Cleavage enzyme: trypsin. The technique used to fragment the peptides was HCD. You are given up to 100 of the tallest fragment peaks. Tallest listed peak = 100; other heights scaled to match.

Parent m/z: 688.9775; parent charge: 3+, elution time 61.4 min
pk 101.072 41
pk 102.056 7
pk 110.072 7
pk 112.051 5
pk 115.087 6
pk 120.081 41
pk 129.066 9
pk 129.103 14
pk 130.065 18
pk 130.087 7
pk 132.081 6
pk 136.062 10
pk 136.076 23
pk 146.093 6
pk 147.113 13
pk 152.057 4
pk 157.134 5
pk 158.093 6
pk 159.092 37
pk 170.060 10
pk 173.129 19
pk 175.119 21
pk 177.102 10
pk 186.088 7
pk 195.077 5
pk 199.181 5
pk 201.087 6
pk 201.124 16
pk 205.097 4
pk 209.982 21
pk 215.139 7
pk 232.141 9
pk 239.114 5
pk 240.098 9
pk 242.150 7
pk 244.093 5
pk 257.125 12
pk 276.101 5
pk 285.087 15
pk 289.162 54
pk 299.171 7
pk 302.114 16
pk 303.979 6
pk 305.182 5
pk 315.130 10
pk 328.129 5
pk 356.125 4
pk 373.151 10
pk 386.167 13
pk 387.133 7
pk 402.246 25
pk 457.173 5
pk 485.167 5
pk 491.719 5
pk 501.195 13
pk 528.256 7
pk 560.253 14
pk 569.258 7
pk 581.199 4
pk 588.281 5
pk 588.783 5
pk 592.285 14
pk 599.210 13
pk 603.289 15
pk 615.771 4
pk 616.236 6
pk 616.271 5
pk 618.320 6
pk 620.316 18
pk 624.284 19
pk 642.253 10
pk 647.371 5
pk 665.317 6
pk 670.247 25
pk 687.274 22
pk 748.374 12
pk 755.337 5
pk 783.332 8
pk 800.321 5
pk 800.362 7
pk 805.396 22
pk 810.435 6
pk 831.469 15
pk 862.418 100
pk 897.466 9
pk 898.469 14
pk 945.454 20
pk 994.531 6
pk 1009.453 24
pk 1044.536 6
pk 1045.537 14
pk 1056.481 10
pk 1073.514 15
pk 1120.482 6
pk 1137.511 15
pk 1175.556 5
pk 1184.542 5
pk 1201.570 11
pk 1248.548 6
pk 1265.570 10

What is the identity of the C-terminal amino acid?
R, arginine.

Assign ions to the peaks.
- y1+ +R, 175.119
- y2+ +G, 232.141
- y3+ +G, 289.162
- y4+ +L, 402.246
- y5+ +W(+31.99), 620.316
- y6+ +Q, 748.374
- y7+ +G, 805.396
- y8+ +G, 862.418
- y9+ +M(+15.99), 1009.453
- y10+ +Q, 1137.511
- y10++, 569.258
- y11+ +Q, 1265.570
- b2+ +WD, 302.114
- b3+ +A, 373.151
- b5+ +EN, 616.236
- b6+ +A, 687.274
- b7+ +I, 800.362
- b9+ +QQ, 1056.481
- y1-NH3+, 158.093
- y5-NH3+, 603.289
- y9-CH4SO+, 945.454
- y10-CH4SO+, 1073.514
- y10-NH3+, 1120.482
- y11-CH4SO+, 1201.570
- y11-NH3+, 1248.548
- b5-NH3+, 599.210
- b6-NH3+, 670.247
- b7-NH3+, 783.332
- int NA, 186.088
- int AE, 201.087
- int IQ, 242.150
- int EN, 244.093
- int QQ, 257.125
- int QM(+15.99), 276.101
- int NAI, 299.171
- int AEN, 315.130
- int AENA, 386.167
- imm Q, 101.072
- imm E, 102.056
- imm W, 159.092

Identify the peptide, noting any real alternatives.
WDAENAIQQM(+15.99)GGQW(+31.99)LGGR (probable)